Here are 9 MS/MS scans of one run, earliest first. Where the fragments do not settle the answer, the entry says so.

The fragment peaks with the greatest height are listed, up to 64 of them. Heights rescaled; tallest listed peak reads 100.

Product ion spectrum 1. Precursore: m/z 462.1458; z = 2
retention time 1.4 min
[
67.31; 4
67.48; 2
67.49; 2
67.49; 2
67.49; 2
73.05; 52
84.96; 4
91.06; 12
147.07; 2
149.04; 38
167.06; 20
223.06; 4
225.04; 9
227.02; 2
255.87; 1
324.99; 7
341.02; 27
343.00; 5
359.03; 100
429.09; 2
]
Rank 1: no peptide assigned

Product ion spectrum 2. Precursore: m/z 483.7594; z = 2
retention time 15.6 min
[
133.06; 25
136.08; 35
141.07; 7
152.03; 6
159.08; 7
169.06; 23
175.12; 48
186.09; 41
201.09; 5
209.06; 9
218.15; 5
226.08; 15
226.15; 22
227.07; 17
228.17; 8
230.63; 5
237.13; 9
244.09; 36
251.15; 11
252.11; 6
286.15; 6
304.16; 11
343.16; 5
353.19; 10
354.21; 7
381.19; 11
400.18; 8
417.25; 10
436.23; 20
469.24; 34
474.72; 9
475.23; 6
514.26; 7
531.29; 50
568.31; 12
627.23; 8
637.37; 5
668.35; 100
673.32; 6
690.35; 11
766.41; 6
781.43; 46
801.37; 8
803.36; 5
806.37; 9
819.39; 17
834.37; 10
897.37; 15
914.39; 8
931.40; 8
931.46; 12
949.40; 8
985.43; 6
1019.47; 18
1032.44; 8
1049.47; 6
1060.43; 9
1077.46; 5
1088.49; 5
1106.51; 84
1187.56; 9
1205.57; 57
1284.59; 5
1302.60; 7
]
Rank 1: no reliable match
Seems to contain ions of: DQVSAEETERER, 3+, precursor 483.56. Ions: y1+ 175.12, b2+ 244.09, y2+ 304.16, b3+ 343.16, y5+ 690.35, y6+ 819.39, y8+ 1019.47, y9+ 1106.51, y10+ 1205.57

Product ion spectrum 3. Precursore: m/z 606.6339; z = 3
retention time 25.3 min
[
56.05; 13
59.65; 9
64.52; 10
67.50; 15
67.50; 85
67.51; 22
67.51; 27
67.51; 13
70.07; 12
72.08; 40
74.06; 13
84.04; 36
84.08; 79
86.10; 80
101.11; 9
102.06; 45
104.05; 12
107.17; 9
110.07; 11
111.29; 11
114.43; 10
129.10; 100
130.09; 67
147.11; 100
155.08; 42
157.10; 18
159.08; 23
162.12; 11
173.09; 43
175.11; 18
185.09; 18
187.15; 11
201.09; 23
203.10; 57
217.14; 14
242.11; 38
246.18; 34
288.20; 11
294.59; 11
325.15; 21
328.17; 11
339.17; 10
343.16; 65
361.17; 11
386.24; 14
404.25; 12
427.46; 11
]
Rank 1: no peptide assigned

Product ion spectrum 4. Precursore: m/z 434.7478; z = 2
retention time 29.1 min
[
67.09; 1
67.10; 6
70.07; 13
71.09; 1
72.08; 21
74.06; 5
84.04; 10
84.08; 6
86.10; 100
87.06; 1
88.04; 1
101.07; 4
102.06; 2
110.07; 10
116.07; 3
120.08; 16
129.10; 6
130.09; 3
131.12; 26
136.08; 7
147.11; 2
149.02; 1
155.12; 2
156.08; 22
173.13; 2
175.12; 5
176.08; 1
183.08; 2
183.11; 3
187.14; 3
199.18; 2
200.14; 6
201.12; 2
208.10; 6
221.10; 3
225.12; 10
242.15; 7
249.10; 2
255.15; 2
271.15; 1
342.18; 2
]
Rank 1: LQATLSVH, very low, 30%; or none of these, moderate, 70%
Marked peaks:
  72.08 imm. V
  74.06 imm. T
  84.04 imm. Q-NH3
  86.10 imm. L/I
  101.07 imm. Q
  110.07 imm. H
  156.08 y1+
  173.13 internal-LS-CO
  183.11 internal-LS-H2O
  201.12 internal-LS
  225.12 b2-NH3+
  242.15 b2+
  255.15 y2+
  342.18 y3+

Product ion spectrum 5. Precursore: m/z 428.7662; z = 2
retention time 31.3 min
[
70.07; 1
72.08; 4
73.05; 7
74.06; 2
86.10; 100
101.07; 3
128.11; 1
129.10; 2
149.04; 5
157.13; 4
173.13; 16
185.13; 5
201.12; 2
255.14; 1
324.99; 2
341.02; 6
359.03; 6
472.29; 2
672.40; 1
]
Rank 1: no confident match

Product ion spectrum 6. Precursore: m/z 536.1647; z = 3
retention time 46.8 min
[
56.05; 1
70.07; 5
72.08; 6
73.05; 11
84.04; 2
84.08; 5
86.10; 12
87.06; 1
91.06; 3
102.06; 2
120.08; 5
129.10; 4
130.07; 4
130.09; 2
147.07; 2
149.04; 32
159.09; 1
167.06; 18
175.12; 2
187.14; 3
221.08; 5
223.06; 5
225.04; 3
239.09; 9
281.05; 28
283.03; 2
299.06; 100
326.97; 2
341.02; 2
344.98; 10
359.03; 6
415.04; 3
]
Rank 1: not identified

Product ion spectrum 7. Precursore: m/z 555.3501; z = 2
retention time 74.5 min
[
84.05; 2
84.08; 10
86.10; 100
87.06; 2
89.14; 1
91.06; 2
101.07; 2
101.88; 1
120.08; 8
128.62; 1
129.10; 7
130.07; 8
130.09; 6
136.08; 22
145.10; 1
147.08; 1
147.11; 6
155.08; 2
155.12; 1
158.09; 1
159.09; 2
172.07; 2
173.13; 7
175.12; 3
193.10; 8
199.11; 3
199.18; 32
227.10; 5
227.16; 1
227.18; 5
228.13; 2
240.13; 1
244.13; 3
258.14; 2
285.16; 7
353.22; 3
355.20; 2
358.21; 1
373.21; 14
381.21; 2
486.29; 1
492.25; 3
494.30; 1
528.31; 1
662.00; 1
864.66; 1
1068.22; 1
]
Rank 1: ILNGLLLPEK, moderate, 70%; or none of these, very low, 30%
Marked peaks:
  84.05 imm. E-H2O
  84.08 imm. K-NH3
  86.10 imm. L/I
  87.06 imm. N
  129.10 y1-H2O+
  130.09 y1-NH3+
  147.11 y1+
  172.07 internal-NG
  199.11 internal-PE-CO
  199.18 a2+
  227.10 internal-PE
  227.18 b2+
  228.13 internal-LN
  258.14 y2-H2O+
  285.16 internal-LNG
  355.20 y3-H2O+
  373.21 y3+
  381.21 b4-NH3+
  486.29 y4+
  494.30 b5-NH3+

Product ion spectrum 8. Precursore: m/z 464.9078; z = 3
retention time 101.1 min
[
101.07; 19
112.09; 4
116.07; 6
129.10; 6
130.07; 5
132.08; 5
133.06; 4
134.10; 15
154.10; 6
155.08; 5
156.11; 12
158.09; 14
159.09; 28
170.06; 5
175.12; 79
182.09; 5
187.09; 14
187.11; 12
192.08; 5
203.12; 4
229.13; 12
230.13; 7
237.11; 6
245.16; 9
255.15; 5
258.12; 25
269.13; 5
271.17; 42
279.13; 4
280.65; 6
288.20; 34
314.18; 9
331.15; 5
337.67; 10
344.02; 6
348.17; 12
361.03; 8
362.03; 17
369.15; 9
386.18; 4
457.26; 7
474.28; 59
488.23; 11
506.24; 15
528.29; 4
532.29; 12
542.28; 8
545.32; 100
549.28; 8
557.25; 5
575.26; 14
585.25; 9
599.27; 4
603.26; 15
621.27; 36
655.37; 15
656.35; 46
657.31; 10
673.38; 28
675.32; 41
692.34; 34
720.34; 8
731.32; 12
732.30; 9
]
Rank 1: no reliable match

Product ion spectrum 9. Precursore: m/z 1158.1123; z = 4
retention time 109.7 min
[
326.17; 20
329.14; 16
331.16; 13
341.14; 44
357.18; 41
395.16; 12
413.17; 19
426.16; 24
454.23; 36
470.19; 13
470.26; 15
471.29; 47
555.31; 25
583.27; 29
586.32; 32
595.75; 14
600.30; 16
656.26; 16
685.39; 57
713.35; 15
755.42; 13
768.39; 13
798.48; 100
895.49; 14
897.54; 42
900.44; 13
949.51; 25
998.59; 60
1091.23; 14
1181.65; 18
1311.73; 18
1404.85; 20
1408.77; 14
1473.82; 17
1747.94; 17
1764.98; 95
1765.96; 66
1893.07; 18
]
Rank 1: none found

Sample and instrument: The biological material was derived from Priestia megaterium NBRC 15308 = ATCC 14581. Recorded for this sample: strain: NBRC 15308 (ATCC 14581). The protease here was trypsin. Mass spectrometer: Q Exactive.